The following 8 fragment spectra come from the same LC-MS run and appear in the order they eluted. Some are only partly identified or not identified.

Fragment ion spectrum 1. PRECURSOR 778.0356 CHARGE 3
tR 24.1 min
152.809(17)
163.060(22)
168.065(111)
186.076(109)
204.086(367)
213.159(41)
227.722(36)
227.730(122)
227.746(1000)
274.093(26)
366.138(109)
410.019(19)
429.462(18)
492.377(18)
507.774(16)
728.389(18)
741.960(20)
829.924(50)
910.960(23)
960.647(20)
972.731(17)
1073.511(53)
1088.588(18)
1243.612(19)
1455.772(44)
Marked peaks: no assignments
Candidate: not identified

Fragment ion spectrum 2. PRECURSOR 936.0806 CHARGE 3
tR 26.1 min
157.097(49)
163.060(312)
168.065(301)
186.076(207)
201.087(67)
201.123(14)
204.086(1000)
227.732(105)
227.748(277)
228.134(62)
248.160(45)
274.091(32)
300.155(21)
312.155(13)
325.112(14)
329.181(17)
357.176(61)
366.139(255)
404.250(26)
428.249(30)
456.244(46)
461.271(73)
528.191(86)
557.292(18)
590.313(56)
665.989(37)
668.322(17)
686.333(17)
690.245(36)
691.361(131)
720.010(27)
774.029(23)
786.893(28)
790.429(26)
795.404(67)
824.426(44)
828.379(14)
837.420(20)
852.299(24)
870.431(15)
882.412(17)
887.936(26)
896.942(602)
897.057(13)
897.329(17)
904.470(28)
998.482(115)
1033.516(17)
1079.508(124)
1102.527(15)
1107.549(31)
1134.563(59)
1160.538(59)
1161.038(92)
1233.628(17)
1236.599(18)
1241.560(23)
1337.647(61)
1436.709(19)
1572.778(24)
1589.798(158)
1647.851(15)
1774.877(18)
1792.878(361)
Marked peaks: 157.097: b2, 168.065: HexNAc-2H2O, 186.076: HexNAc-H2O, 201.087: int(AE), 201.123: int(VT), 204.086: HexNAc, 228.134: b3, 248.160: y2, 300.155: int(VAE), 329.181: a4, 357.176: b4, 366.139: HexHexNAc, 404.250: y4, 428.249: a5, 456.244: b5, 461.271: y5, 528.191: Hex2HexNAc, 557.292: b6, 590.313: y6, 665.989: Y2^3+, 668.322: b7-18, 686.333: b7, 691.361: y7, 720.010: Y3^3+, 774.029: Y4^3+, 790.429: y8, 795.404: Y0^2+, 882.412: b9-17, 896.942: Y1^2+, 904.470: y9, 998.482: Y2^2+, 1033.516: y10, 1079.508: Y3^2+, 1134.563: y11, 1160.538: Y4^2+, 1161.038: Y4^2+ isotope, 1233.628: y12, 1241.560: Y5^2+, 1589.798: Y0, 1792.878: Y1
Candidate: GVAEVTEN[+1216.4229]VTEGGVTK
Posterior probability: 0.90

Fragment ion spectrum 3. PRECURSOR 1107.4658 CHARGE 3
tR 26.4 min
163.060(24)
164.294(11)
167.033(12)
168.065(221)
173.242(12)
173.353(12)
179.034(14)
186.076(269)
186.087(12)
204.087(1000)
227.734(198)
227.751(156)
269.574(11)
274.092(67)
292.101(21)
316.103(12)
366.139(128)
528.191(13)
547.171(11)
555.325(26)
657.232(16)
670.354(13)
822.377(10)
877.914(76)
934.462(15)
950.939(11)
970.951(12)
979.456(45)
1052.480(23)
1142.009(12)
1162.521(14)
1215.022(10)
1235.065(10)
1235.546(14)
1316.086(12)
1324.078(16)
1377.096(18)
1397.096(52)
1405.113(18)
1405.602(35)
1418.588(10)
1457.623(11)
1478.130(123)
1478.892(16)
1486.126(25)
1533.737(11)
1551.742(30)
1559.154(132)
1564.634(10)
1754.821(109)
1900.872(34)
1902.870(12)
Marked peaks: 168.065: HexNAc-2H2O, 186.076: HexNAc-H2O, 204.087: HexNAc, 366.139: HexHexNAc, 528.191: Hex2HexNAc, 555.325: y5, 670.354: y6, 877.914: Y1^2+, 934.462: y8, 950.939: Y1+Fuc^2+, 979.456: Y2^2+, 1052.480: Y2+Fuc^2+, 1235.546: b10, 1551.742: Y0, 1754.821: Y1, 1900.872: Y1+Fuc
Candidate: IQDFNYTDHTLGK plus an N-glycan near 1769 Da; its composition is open
Posterior probability: 0.90

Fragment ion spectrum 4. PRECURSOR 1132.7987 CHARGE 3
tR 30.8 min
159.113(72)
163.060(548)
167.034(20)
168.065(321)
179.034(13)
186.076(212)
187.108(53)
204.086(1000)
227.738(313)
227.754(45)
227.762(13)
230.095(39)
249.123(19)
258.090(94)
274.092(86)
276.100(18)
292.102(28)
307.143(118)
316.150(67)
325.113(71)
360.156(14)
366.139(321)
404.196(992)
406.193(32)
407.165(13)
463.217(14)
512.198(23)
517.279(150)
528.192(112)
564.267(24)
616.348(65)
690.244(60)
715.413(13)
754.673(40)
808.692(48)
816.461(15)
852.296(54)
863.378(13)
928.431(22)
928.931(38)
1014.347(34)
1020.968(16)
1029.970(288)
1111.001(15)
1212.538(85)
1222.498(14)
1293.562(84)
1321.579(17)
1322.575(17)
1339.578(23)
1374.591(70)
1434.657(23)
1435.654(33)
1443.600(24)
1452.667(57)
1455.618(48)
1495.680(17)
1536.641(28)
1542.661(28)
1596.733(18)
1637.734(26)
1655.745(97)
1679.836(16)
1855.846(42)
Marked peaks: 159.113: a2, 168.065: HexNAc-2H2O, 186.076: HexNAc-H2O, 187.108: b2, 204.086: HexNAc, 230.095: int(PC[+57.0215]-28), 249.123: int(FT), 258.090: int(PC[+57.0215]), 307.143: y2, 316.150: b3, 366.139: HexHexNAc, 404.196: y3, 463.217: b4, 517.279: y4, 528.192: Hex2HexNAc, 564.267: b5, 616.348: y5, 715.413: y6, 754.673: Y2^3+, 808.692: Y3^3+, 816.461: y7, 928.431: Y0^2+, 928.931: Y0^2+ isotope, 1029.970: Y1^2+, 1212.538: Y3^2+, 1222.498: b11-18, 1293.562: Y4^2+, 1321.579: b12-18, 1322.575: b12-18 isotope, 1339.578: b12, 1374.591: Y5^2+, 1434.657: b13-18, 1435.654: b13-18 isotope, 1452.667: b13, 1855.846: Y0
Candidate: SVEFTSC[+57.0215]NDTVVIPC[+57.0215]K plus an N-glycan near 1541 Da; its composition is open
Posterior probability: 0.90

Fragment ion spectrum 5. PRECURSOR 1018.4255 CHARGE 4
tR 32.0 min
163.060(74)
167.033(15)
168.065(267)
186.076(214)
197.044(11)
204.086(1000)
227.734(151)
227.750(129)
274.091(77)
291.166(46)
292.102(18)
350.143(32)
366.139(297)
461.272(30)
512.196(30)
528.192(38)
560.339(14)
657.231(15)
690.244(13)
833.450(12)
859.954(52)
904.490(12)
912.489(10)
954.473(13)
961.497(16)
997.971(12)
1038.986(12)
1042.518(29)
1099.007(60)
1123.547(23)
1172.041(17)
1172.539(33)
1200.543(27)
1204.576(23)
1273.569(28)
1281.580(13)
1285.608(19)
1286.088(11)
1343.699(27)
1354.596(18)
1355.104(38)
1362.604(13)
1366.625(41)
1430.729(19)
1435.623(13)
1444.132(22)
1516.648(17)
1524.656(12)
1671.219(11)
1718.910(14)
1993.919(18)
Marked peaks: 168.065: HexNAc-2H2O, 186.076: HexNAc-H2O, 204.086: HexNAc, 291.166: y3, 366.139: HexHexNAc, 461.272: y5, 512.196: HexHexNAcFuc, 528.192: Hex2HexNAc, 560.339: y6, 833.450: y8, 904.490: y9, 1099.007: Y1^2+, 1172.041: Y1+Fuc^2+, 1172.539: Y1+Fuc^2+ isotope, 1200.543: Y2^2+, 1273.569: Y2+Fuc^2+, 1281.580: Y3^2+, 1343.699: y13, 1362.604: Y4^2+, 1430.729: y14, 1516.648: b14-17, 1993.919: Y0
Candidate: TNSTC[+57.0215]SPNLDAC[+57.0215]LVAVSGK, glycosylated (about 2077 Da of glycan, composition uncertain)
Posterior probability: 0.90

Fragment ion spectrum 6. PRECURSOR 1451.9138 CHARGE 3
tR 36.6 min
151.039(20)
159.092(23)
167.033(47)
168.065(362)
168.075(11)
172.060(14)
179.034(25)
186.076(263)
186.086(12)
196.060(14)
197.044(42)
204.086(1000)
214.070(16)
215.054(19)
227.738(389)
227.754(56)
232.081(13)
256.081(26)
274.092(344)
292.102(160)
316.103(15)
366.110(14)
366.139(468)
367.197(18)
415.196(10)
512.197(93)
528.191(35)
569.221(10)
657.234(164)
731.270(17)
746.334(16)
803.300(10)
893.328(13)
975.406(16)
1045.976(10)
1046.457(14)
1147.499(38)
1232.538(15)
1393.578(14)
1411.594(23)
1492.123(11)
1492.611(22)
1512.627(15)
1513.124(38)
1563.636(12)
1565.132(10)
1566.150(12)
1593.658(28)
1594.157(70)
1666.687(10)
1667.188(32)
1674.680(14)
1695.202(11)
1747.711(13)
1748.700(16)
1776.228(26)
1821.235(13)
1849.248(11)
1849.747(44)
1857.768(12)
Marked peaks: 159.092: imm(W), 168.065: HexNAc-2H2O, 186.076: HexNAc-H2O, 204.086: HexNAc, 274.092: NeuAc-H2O, 292.102: NeuAc, 366.139: HexHexNAc, 367.197: y3, 415.196: b3, 512.197: HexHexNAcFuc, 528.191: Hex2HexNAc, 657.234: HexHexNAcNeuAc, 746.334: y6, 975.406: y8, 1147.499: Y1^2+, 1232.538: y11, 1492.123: Y5^2+, 1492.611: Y5^2+ isotope, 1563.636: y14
Candidate: LDWLGN[+2262.8143]C[+57.0215]SGLNDESYGYK
Posterior probability: 0.90

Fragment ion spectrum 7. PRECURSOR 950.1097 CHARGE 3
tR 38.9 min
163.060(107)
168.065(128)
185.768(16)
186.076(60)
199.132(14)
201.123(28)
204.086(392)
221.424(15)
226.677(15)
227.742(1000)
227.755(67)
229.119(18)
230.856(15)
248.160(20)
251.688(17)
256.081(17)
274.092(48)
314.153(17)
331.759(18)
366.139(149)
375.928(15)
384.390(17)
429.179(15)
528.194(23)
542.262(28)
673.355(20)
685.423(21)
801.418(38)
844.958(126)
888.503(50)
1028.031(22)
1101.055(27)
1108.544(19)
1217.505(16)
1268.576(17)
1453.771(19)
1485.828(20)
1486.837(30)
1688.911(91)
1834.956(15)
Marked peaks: 168.065: HexNAc-2H2O, 186.076: HexNAc-H2O, 201.123: a2, 204.086: HexNAc, 229.119: b2, 248.160: y2, 366.139: HexHexNAc, 429.179: b4-18, 528.194: Hex2HexNAc, 542.262: b5-18, 673.355: b6, 685.423: y6, 801.418: b7, 844.958: Y1^2+, 1108.544: Y4^2+, 1485.828: Y0, 1486.837: Y0 isotope, 1688.911: Y1, 1834.956: Y1+Fuc
Candidate: EVMSLLQPLN[+1362.4808]ITK
Posterior probability: 0.90

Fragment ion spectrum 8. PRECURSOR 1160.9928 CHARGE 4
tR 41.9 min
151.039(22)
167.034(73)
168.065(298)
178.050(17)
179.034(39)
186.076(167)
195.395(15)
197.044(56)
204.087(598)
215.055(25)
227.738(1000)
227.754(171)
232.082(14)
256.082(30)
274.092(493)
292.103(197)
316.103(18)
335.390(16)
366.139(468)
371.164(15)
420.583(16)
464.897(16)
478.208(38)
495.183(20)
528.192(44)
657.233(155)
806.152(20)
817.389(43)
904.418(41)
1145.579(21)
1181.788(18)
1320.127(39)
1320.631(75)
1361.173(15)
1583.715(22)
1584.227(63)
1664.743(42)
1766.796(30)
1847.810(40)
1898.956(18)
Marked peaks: no assignments
Candidate: not identified

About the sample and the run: Peptides were generated by digestion with trypsin. For these spectra the fragmentation method was HCD.